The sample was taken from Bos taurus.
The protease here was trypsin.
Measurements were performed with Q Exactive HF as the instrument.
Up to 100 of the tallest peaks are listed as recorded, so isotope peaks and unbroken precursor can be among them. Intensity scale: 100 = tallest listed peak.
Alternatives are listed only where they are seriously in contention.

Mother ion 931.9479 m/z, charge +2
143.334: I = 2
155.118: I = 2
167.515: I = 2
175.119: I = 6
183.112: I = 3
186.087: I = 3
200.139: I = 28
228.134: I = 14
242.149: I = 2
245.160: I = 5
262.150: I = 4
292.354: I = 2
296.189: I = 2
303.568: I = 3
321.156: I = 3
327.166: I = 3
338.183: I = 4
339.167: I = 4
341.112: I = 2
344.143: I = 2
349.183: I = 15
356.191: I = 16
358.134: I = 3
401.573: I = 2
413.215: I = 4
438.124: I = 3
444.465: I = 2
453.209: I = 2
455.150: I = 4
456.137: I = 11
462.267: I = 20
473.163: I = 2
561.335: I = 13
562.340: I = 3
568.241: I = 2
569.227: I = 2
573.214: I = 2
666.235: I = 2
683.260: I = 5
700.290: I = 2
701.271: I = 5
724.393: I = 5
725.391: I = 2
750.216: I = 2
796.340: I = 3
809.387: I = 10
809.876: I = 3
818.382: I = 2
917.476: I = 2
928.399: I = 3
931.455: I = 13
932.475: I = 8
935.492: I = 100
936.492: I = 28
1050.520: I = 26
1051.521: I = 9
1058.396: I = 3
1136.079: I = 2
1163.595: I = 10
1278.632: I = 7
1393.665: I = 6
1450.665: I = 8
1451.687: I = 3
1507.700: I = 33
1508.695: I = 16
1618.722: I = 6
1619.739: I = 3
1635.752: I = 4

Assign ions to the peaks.
- y1+ +R, 175.12
- y2+ +S, 262.15
- y3+ +S, 349.18
- y4+ +L, 462.27
- y5+ +V, 561.34
- y6+ +Y, 724.39
- y8+ +PN, 935.49
- y9+ +D, 1050.52
- y10+ +L, 1163.60
- y11+ +D, 1278.63
- y12+ +D, 1393.67
- y13+ +G, 1450.67
- y14+ +G, 1507.70
- y15+ +Q, 1635.75
- y15++, 818.38
- b2+ +NL, 228.13
- b3+ +Q, 356.19
- b4+ +G, 413.22
- b7+ +GDD, 700.29
- b9+ +LD, 928.40
- y8-H2O+, 917.48
- y15-NH3+, 1618.72
- y15-NH3++, 809.88
- b3-H2O+, 338.18
- b3-NH3+, 339.17
- b5-NH3+, 453.21
- b6-NH3+, 568.24
- b7-NH3+, 683.26
- b8-NH3+, 796.34
- a2+, 200.14
- int. QG, 186.09
- int. LQ, 242.15
- int. DDL, 344.14
- int. QGGD, 358.13
- y5+ 13C, 562.34
- y6+ 13C, 725.39
- y8+ 13C, 936.49
- y9+ 13C, 1051.52
- y14+ 13C, 1508.70

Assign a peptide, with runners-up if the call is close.
1) NLQGGDDLDPNYVLSSR | 99%

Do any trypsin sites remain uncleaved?
None present.

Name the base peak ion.
Assignment for m/z 935.492: y8+, i.e. the last 8 residues (PNYVLSSR), charge 1+.

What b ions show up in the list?
b2, b3, b4, b7 and b9.

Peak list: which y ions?
y1, y2, y3, y4, y5, y6, y8, y9, y10, y11, y12, y13, y14 and y15.